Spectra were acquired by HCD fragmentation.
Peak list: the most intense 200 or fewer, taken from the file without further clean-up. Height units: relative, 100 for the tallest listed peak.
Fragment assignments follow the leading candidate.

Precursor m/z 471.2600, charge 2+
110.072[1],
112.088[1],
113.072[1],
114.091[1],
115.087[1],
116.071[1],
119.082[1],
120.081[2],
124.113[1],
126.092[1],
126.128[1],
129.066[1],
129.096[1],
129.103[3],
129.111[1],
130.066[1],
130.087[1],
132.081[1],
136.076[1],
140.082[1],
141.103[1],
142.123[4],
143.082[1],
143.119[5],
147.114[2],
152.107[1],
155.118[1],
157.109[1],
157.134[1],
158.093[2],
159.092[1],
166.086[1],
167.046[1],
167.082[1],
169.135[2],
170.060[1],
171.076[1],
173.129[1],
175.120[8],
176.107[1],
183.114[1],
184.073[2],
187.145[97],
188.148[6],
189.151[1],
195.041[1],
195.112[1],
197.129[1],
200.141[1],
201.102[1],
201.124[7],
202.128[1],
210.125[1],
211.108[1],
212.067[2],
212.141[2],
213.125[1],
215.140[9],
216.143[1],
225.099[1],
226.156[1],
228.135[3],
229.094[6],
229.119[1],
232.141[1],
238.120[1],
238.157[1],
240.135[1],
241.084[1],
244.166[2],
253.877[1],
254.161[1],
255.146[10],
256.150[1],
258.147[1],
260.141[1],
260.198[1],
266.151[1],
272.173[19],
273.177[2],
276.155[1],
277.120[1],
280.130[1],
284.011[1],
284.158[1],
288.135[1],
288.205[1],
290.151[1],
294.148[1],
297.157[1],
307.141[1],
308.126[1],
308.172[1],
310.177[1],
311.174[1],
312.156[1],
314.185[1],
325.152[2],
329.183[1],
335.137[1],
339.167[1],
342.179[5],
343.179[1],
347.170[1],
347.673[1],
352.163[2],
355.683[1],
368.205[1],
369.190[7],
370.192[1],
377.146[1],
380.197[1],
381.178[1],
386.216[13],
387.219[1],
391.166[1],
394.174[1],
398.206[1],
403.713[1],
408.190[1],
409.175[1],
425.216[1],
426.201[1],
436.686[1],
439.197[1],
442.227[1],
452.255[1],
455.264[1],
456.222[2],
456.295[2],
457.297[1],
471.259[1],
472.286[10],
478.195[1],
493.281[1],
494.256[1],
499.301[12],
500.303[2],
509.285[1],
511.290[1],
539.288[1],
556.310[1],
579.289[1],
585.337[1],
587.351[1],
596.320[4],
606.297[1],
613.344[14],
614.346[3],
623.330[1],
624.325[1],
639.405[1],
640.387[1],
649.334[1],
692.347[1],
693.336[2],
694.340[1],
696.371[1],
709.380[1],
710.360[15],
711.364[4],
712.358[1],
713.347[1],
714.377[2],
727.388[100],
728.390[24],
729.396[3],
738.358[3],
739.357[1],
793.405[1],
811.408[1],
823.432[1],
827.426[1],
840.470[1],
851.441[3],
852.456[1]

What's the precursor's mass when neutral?
940.505 Da. Working: subtract the proton mass 1.00728 from the m/z, then multiply by 2.

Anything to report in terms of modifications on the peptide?
No.

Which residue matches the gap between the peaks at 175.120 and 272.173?
Gap 97.053: proline (P), residue mass 97.053.

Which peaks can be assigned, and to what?
imm. R-NH3	112.088
y1-H2O+	157.109
y1-NH3+	158.093
y1+	175.120
a2+	187.145
a2+ isotope	188.148
a2+ 2nd isotope	189.151
b2-H2O+	197.129
int. IN-CO	200.141
b2+	215.140
b2+ isotope	216.143
int. IN	228.135
int. NN	229.094
y2-H2O+	254.161
y2-NH3+	255.146
y2-NH3+ isotope	256.150
y2+	272.173
y2+ isotope	273.177
b3-H2O+	311.174
b3-NH3+	312.156
b3+	329.183
int. INN	342.179
int. INN isotope	343.179
y6-NH3++	355.683
y3-H2O+	368.205
y3-NH3+	369.190
y3-NH3+ isotope	370.192
y3+	386.216
y3+ isotope	387.219
b4-H2O+	425.216
b4-NH3+	426.201
int. INNL	455.264
int. NNLN	456.222
y4+	499.301
y4+ isotope	500.303
b5-NH3+	539.288
b5+	556.310
y5-NH3+	596.320
y5+	613.344
y5+ isotope	614.346
y6-NH3+	710.360
y6-NH3+ isotope	711.364
y6+	727.388
y6+ isotope	728.390
y6+ 2nd isotope	729.396
y7+	840.470

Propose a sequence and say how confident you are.
1) TINNLNPR	0.90

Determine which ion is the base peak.
m/z 727.388 is y6+: the last 6 residues (NNLNPR), charge 1+.

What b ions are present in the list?
b2, b3 and b5.

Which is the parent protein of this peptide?
Pregnancy-specific beta-1-glycoprotein 1 (PSG1, P11464), residues 245 to 252 (other genes whose proteins hold it: 5).

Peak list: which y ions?
y1, y2, y3, y4, y5, y6 and y7.